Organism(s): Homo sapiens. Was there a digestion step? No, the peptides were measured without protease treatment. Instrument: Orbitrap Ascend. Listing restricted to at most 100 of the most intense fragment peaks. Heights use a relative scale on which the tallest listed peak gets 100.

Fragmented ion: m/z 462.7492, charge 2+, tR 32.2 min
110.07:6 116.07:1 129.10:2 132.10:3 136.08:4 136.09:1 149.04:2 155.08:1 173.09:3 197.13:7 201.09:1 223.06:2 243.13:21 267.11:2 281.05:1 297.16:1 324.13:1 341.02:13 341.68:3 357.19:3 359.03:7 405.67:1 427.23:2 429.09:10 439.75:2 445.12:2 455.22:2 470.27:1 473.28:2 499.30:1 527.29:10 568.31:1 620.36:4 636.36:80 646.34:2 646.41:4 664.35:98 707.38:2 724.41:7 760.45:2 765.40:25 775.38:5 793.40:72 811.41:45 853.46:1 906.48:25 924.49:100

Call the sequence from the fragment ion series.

At charge 2+, a precursor m/z of 462.7492 gives a neutral mass of 923.484 Da.

y series from the C-terminal end, starting value H2O + H+ (19.018):
y1 132.10: +113.08 = L/I
y? 455.22: +323.12 = a mass that would fit H + W
y? 568.31: +113.09 = L/I
y? 724.41: +156.10 = R
y? 853.46: +129.05 = E
Delta (MH+ - last y): 71.03 = A

b series, N-terminal residue first, counted from a proton (1.007):
b2 201.09: +200.08 = a mass that would fit A + E
b3 357.19: +156.10 = R
b4 470.27: +113.08 = L/I
b5 527.29: +57.02 = G
b6 664.35: +137.06 = H
b7 793.40: +129.05 = E
Delta mass, final b ion to full peptide (MH+ minus water): 113.08 = L/I

The matching sequence is AERLGHEL, which has a calculated mass of 923.482 Da. The steps do not tell L from I, so the letters chosen there are not shown by the ladders.

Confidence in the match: secure, 99%
Peak labels:
132.10 → y1
455.22 → y4
568.31 → y5
724.41 → y6
853.46 → y7
427.23 → y7²⁺
201.09 → b2
357.19 → b3
470.27 → b4
527.29 → b5
664.35 → b6
793.40 → b7
243.13 → y2-H2O
707.38 → y6-NH3
646.34 → b6-H2O
775.38 → b7-H2O
173.09 → a2
499.30 → a5
636.36 → a6
765.40 → a7
924.49 → precursor
267.11 → int HE
324.13 → int GHE
110.07 → H immonium